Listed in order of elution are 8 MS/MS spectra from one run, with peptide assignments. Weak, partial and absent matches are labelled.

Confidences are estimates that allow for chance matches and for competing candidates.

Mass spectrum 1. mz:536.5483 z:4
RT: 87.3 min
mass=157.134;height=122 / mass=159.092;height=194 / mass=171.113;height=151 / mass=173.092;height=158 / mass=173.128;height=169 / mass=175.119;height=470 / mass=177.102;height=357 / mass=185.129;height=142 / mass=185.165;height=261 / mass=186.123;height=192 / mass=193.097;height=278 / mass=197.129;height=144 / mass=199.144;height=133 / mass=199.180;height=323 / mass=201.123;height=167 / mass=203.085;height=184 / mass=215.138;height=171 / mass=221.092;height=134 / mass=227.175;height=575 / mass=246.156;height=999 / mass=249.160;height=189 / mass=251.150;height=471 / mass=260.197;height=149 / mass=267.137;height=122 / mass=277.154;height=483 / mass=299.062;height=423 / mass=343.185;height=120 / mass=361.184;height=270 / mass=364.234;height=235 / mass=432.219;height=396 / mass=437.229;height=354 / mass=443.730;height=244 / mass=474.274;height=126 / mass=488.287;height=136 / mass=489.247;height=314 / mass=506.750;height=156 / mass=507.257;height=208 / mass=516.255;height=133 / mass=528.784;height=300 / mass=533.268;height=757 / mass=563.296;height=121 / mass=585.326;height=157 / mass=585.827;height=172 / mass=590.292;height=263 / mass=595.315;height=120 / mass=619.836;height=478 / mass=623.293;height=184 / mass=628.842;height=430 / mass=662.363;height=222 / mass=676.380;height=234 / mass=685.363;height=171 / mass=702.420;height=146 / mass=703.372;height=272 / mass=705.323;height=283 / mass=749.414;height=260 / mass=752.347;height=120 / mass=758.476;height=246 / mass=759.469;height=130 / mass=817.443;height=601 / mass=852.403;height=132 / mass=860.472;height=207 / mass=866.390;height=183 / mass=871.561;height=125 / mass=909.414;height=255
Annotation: 175.119 -> y1 +R; 246.156 -> y2 +A; 361.184 -> y3 +D; 432.219 -> y4 +A; 533.268 -> y5 +T; 267.137 -> y5++; 703.372 -> y7 +GL; 227.175 -> b2 +IL; 364.234 -> b3 +H; 443.730 -> b7++; 528.784 -> b9++ +IG; 585.326 -> b10++ +I; 628.842 -> b11++ +S; 749.414 -> b14++ +IAG; 685.363 -> y7-H2O; 343.185 -> y7-H2O++; 619.836 -> b11-H2O++; 676.380 -> b12-H2O++; 199.180 -> a2; 157.134 -> int IA-CO; 171.113 -> int IG; 173.092 -> int TA; 173.128 -> int IS-CO; 185.129 -> int IA; 197.129 -> int LT-H2O; 201.123 -> int IS; 215.138 -> int LT; 251.150 -> int LH; 585.827 -> b10++ 13C
Sequence: ILHVDNH[Carbamidomethyl]IGISIAGLTADAR (confidence 0.60) / other (confidence 0.40)

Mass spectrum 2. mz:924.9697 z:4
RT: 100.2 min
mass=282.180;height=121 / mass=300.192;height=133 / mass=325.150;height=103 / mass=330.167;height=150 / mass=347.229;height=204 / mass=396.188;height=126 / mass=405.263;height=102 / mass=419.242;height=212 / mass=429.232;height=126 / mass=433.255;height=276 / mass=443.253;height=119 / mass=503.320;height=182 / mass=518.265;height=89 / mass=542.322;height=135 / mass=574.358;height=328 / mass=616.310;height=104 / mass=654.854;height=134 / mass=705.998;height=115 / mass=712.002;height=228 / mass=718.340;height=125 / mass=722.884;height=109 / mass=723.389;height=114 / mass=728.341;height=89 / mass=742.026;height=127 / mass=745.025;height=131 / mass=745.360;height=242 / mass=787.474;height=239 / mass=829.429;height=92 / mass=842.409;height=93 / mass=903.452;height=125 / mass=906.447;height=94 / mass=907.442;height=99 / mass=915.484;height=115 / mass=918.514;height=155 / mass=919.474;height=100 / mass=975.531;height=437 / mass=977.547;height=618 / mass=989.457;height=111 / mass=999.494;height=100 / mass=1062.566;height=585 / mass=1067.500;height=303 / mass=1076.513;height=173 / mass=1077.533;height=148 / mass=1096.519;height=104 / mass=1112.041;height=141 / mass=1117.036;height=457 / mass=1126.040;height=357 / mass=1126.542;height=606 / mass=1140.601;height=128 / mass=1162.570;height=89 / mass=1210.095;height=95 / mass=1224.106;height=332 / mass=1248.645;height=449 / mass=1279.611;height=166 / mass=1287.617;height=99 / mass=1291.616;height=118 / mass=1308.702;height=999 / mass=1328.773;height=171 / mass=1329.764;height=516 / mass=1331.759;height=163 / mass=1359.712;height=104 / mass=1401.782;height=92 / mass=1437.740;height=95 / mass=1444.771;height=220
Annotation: 347.229 -> y3 +SLK; 503.320 -> y5 +GV; 574.358 -> y6 +A; 787.474 -> y8 +NV; 918.514 -> y9 +M; 975.531 -> y10 +G; 1062.566 -> y11 +S; 1248.645 -> y12 +W; 1444.771 -> y14 +PV; 722.884 -> y14++; 616.310 -> y12-NH3++; 282.180 -> int VSL-H2O; 300.192 -> int VSL; 723.389 -> y14++ 13C
Sequence: [Formyl]-LGVHPLSC[Carbamidomethyl]HGWVLGEHGDSSVPVWSGMNVAGVSLK (confidence 0.05) / LGVHPLS[Formyl]C[Carbamidomethyl]HGWVLGEHGDSSVPVWSGMNVAGVSLK (confidence 0.05) / LGVHPLSC[Carbamidomethyl]HGWVLGEHGDS[Formyl]SVPVWSGMNVAGVSLK (confidence 0.05) / LGVHPLSC[Carbamidomethyl]HGWVLGEHGDSS[Formyl]VPVWSGMNVAGVSLK (confidence 0.05) / other (confidence 0.80)
Localization is not certain.

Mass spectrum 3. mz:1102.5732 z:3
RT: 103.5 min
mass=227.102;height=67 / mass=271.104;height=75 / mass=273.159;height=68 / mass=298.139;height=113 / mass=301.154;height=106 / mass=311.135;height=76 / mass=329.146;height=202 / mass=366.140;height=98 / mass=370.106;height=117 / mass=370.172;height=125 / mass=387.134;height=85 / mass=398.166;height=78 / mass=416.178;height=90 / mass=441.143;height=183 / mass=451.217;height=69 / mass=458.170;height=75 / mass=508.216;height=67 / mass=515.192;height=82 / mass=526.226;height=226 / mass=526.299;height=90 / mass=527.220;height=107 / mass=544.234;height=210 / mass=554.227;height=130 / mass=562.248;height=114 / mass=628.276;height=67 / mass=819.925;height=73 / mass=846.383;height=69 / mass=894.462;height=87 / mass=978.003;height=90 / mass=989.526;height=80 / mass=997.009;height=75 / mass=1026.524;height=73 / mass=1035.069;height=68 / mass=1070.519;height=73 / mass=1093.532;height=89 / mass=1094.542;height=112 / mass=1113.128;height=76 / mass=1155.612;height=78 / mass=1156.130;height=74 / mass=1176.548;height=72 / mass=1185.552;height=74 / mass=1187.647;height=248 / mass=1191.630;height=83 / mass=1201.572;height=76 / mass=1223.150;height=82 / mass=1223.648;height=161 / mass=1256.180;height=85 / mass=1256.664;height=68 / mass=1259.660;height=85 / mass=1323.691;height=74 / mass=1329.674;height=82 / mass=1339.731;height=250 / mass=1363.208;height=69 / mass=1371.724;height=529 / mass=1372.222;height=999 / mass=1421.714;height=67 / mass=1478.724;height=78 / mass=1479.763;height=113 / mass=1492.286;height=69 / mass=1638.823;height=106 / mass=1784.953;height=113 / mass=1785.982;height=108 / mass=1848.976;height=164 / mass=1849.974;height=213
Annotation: 1638.823 -> y13; 819.925 -> y13++; 1848.976 -> y15 +PL; 1187.647 -> y20++; 1223.150 -> y21++ +A; 1371.724 -> y24++ +PEA; 562.248 -> b6; 1339.731 -> y24-CH4SO++; 1363.208 -> y24-NH3++; 329.146 -> b4-H2O; 416.178 -> b5-H2O; 544.234 -> b6-H2O; 298.139 -> int PEA; 301.154 -> int TQA; 526.299 -> int PTQAK; 1223.648 -> y21++ 13C; 1372.222 -> y24++ 13C; 1849.974 -> y15 13C
Sequence: SGTTSQPEAAPTQAKPLPM[Oxidation]EQFQVIQSFLR selected as M+2 (confidence 0.55) / other (confidence 0.45)

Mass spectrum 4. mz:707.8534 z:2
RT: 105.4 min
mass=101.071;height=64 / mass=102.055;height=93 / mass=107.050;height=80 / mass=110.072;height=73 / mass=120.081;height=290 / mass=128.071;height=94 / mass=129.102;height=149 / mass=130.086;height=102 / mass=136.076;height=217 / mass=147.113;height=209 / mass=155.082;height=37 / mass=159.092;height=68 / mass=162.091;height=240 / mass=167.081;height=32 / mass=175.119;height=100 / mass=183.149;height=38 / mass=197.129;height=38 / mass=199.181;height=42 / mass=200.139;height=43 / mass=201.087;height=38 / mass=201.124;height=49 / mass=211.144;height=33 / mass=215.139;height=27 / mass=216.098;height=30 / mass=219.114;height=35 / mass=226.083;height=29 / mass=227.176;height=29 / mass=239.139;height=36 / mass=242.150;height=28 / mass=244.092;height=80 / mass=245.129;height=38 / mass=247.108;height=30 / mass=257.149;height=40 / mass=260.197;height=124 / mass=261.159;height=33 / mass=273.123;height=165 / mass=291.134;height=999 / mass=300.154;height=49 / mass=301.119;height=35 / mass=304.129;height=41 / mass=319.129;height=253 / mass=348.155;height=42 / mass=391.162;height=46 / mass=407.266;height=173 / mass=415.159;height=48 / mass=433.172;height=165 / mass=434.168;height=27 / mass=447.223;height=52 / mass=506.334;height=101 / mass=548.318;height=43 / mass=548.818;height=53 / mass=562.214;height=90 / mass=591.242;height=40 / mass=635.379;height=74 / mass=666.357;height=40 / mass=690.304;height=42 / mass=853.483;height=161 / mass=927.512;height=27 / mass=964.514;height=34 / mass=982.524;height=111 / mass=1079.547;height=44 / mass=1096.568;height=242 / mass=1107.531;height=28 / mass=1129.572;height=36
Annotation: 147.113 -> y1 +K; 260.197 -> y2 +L; 407.266 -> y3 +F; 506.334 -> y4 +V; 635.379 -> y5 +E; 853.483 -> y7 +FA; 982.524 -> y8 +E; 1096.568 -> y9 +N; 319.129 -> b2 +[Delta:H(2)C(2)]-EY; 433.172 -> b3 +N; 562.214 -> b4 +E; 129.102 -> y1-H2O; 130.086 -> y1-NH3; 964.514 -> y8-H2O; 1079.547 -> y9-NH3; 301.119 -> b2-H2O; 415.159 -> b3-H2O; 128.071 -> a1; 291.134 -> a2; 201.087 -> int AE; 216.098 -> int NE-CO; 219.114 -> int FA; 226.083 -> int NE-H2O; 244.092 -> int NE; 261.159 -> int FL; 300.154 -> int AEV; 348.155 -> int EFA; 391.162 -> int NEF; 447.223 -> int FAEV; 102.055 -> Imm-E; 120.081 -> Imm-F; 136.076 -> Imm-Y
Sequence: [Delta:H(2)C(2)]-EYNEFAEVFLK (confidence 0.85) / other (confidence 0.15)
Modifications: an acetaldehyde adduct on the N-terminus; Monoisotopic mass: 1413.6816 Da; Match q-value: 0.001

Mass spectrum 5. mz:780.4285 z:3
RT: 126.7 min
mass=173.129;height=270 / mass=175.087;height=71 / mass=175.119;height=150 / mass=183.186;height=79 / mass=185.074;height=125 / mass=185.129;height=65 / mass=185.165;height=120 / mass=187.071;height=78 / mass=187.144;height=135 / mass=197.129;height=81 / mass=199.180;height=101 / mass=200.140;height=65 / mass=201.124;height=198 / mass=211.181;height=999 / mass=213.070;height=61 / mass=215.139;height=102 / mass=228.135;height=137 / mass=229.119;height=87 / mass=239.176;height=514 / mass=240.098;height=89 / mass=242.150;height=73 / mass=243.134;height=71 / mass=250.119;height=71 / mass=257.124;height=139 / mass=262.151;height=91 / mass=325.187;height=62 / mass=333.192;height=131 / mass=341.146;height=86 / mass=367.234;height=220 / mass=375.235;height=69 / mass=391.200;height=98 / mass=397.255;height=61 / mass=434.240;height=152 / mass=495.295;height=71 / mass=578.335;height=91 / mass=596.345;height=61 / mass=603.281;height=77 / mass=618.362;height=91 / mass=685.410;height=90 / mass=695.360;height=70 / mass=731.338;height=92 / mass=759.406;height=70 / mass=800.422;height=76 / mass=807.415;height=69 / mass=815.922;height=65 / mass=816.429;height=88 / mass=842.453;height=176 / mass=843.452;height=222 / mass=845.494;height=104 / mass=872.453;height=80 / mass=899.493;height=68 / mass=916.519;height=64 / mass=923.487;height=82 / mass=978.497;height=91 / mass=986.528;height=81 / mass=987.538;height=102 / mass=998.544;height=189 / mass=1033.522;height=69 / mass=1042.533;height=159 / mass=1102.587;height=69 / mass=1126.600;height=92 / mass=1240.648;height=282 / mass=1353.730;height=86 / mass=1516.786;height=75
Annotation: 333.192 -> y2 +WK; 434.240 -> y3 +T; 618.362 -> y5 +AL; 842.453 -> y7 +SH; 998.544 -> y9 +GV; 1126.600 -> y10 +Q; 1240.648 -> y11 +N; 1353.730 -> y12 +I; 1516.786 -> y13 +Y; 815.922 -> y14++ +N; 239.176 -> b2 +[Delta:H(2)C(2)]-VL; 367.234 -> b3 +Q; 495.295 -> b4 +Q; 596.345 -> b5 +T; 986.528 -> b8 +LNY; 807.415 -> y14-NH3++; 978.497 -> y17-NH3++; 1042.533 -> y18-NH3++; 578.335 -> b5-H2O; 211.181 -> a2; 185.129 -> int AL; 187.144 -> int TL-CO; 197.129 -> int TL-H2O; 200.140 -> int LN-CO; 215.139 -> int TL; 228.135 -> int LN; 242.150 -> int LQ; 257.124 -> int QQ; 391.200 -> int LNY; 816.429 -> y14++ 13C
Sequence: [Delta:H(2)C(2)]-VLQQTLNYINQGVSHALTWK (confidence 0.85) / other (confidence 0.15)
Modifications: an acetaldehyde adduct on the N-terminus; Monoisotopic mass: 2338.2434 Da; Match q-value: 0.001

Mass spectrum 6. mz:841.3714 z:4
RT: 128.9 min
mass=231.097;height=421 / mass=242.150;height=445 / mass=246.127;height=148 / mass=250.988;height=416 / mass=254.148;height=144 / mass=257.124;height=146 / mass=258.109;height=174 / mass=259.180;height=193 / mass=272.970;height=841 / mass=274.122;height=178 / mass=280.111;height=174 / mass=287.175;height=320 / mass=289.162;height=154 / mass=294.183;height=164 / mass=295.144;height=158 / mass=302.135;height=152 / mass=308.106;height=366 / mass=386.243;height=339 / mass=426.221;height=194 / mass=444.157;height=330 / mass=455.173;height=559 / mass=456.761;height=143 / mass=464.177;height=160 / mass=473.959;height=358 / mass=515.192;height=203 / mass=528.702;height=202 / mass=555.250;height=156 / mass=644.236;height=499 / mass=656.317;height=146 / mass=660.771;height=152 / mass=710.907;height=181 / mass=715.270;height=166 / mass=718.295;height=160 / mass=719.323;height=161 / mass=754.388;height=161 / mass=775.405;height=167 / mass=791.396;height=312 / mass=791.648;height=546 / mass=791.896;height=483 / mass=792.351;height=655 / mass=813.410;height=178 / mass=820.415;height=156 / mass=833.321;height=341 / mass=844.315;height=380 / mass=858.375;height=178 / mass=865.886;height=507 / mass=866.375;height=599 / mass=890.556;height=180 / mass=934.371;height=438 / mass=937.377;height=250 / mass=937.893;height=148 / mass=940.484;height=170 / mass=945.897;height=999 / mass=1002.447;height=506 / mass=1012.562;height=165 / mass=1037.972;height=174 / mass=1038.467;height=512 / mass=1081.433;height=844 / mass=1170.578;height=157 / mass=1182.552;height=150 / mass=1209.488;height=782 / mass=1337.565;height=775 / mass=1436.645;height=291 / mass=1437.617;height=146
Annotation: 289.162 -> y2 +NR; 426.221 -> y3 +H; 718.295 -> y5 +M[Dioxidation]E; 833.321 -> y6 +D; 934.371 -> y7 +T; 1081.433 -> y8 +F; 1209.488 -> y9 +Q; 1337.565 -> y10 +Q; 1436.645 -> y11 +V; 792.351 -> y12++ +F; 865.886 -> y13++ +F; 945.897 -> y14++ +C[Carbamidomethyl]; 1002.447 -> y15++ +I; 1037.972 -> y16++ +A; 858.375 -> b8; 660.771 -> y10-NH3++; 937.377 -> y14-NH3++; 294.183 -> b3-H2O; 302.135 -> int AET; 444.157 -> int PGC[Carbamidomethyl]E; 455.173 -> int C[Carbamidomethyl]FF; 515.192 -> int PGC[Carbamidomethyl]EA; 644.236 -> int PGC[Carbamidomethyl]EAE
Sequence: LTPGC[Carbamidomethyl]EAEAETEAIC[Carbamidomethyl]FFVQQFTDM[Dioxidation]EHNR (confidence 0.85) / other (confidence 0.15)
Modifications: carbamidomethylation on C5, carbamidomethylation on C15 and dioxidation on M24; Formula: C142H212N38O51S3; Monoisotopic mass: 3361.4326 Da; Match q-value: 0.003

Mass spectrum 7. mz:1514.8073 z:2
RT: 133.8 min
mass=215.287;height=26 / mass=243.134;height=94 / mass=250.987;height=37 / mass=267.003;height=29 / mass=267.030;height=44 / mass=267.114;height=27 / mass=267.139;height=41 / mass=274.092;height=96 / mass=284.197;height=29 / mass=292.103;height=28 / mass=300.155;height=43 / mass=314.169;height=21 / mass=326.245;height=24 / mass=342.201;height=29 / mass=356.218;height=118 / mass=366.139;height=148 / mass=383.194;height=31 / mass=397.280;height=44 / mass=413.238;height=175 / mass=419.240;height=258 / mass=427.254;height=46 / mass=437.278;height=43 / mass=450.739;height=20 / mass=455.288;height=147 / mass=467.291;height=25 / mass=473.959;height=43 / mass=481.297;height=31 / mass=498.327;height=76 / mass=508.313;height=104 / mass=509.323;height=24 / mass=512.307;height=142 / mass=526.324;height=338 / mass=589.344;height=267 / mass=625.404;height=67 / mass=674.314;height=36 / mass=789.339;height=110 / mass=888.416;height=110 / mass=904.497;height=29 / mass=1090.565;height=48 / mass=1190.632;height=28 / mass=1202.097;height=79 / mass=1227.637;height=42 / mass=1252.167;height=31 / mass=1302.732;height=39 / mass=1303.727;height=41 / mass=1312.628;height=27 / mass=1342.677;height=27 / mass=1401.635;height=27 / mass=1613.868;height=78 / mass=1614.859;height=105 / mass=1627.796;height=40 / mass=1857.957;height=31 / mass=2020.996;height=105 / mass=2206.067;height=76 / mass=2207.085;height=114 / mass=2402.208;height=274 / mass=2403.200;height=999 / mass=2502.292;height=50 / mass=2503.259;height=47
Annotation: 419.240 -> y3 +PFR; 589.344 -> y5 +GI; 904.497 -> y8 +SLD; 1090.565 -> y9 +W; 1302.732 -> y11 +LV; 1613.868 -> y14 +VPD; 1857.957 -> y16 +Q[Deamidated]D; 2020.996 -> y17 +Y; 2207.085 -> y19 +GE; 2403.200 -> y21 +PV; 1202.097 -> y21++; 2502.292 -> y22 +V; 243.134 -> b2 +EL; 356.218 -> b3 +L; 455.288 -> b4 +V; 526.324 -> b5 +A; 625.404 -> b6 +V; 437.278 -> b4-H2O; 508.313 -> b5-H2O; 498.327 -> a5; 284.197 -> int LVA; 326.245 -> int LLV; 383.194 -> int PVGE; 397.280 -> int LLVA; 1303.727 -> y11 13C; 1614.859 -> y14 13C
Sequence: ELLVAVPVGEYQ[Deamidated]DVPDLVWSLDGIPFR selected as M+1 (confidence 0.90)
Modifications: deamidation on Q12; Formula: C142H215N31O42; Monoisotopic mass: 3026.5641 Da

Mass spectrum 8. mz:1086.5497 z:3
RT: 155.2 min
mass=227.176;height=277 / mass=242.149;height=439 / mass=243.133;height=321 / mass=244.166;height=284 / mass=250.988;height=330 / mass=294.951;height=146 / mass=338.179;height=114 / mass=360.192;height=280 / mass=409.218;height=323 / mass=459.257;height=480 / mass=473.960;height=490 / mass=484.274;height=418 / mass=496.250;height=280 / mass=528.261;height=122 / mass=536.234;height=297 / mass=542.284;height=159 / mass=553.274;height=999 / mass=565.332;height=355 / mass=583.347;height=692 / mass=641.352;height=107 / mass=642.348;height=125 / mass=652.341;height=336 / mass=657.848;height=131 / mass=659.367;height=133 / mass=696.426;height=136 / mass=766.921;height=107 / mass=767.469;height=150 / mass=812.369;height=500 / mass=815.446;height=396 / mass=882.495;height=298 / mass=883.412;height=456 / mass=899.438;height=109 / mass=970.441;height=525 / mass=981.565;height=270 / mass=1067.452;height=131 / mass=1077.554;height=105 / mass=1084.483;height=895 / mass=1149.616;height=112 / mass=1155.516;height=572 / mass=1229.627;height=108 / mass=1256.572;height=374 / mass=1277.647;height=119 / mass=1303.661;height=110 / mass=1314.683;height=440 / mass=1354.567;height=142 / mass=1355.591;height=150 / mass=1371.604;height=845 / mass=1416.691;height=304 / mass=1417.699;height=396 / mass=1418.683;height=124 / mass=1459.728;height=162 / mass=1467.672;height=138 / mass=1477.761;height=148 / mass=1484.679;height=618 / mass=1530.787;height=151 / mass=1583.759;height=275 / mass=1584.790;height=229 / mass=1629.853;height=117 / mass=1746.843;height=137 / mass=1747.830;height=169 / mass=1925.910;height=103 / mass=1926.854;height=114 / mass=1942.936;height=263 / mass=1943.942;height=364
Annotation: 338.179 -> y2 +YR; 409.218 -> y3 +A; 496.250 -> y4 +S; 553.274 -> y5 +G; 652.341 -> y6 +V; 812.369 -> y7 +C[Carbamidomethyl]; 883.412 -> y8 +A; 970.441 -> y9 +S; 1084.483 -> y10 +N; 1155.516 -> y11 +A; 1256.572 -> y12 +T; 1371.604 -> y13 +D; 1484.679 -> y14 +I; 1583.759 -> y15 +V; 1746.843 -> y16 +Y; 1942.936 -> y18 +PV; 243.133 -> b2 +EI; 484.274 -> b4 +LQ; 583.347 -> b5 +V; 696.426 -> b6 +L; 767.469 -> b7 +A; 882.495 -> b8 +D; 981.565 -> b9 +V; 1314.683 -> b12 +FDA; 1067.452 -> y10-NH3; 1354.567 -> y13-NH3; 1467.672 -> y14-NH3; 1925.910 -> y18-NH3; 565.332 -> b5-H2O; 227.176 -> int IL; 242.149 -> int LQ; 360.192 -> int PVY; 459.257 -> int PVYV; 1943.942 -> y18 13C
Sequence: EILQVLADVFDAPVYVIDTANSAC[Carbamidomethyl]VGSAYR selected as M+1 (confidence 0.98)
Modifications: carbamidomethylation on C24; Formula: C145H226N36O47S; Monoisotopic mass: 3255.6122 Da; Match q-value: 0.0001

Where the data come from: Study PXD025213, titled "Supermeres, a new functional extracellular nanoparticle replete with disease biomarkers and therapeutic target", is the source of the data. The specimen is from Homo sapiens. Proteins were proteolysed with trypsin. The mass spectrometer used was Q Exactive Plus, with HCD as the fragmentation method.